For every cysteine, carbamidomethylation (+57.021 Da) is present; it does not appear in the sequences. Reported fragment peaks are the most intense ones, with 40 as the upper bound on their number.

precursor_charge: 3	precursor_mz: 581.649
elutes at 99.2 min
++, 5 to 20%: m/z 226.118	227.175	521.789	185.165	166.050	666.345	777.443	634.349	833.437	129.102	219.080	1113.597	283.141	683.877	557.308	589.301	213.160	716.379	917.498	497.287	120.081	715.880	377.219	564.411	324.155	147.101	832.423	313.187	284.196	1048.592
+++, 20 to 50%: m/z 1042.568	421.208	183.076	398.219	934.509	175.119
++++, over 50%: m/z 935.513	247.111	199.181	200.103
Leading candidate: AQLVAM[+15.9949]APIKDEWVR
Estimated probability: 0.99
Calculated monoisotopic mass: 1741.9185 Da | Share of listed intensity explained: 34% | Bond coverage: 8 of 14 | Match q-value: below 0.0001 | Organism: Chlamydomonas reinhardtii | Observed mass: 1741.925 Da | Residues whose order the peaks leave open: A1-Q2, A5-M6, P8-I9, K10-D11, E12-V14
Annotated peaks:
- y1, 175.119
- y4, 589.301
- y6, 832.423
- y8, 1042.568
- y8^2+, 521.789
- y9, 1113.597
- y9^2+, 557.308
- y11^2+, 666.345
- y12^2+, 715.880
- b2, 200.103
- b3, 313.187
- y12-CH4SO^2+, 683.877
- b2-NH3, 183.076
- internal-LVA, 284.196
- y12^2+ M+1, 716.379

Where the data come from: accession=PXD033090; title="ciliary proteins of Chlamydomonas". The sample was sourced from Chlamydomonas reinhardtii. The digestion used trypsin. Mass spectrometer: Q Exactive HF. Fragmentation method: HCD.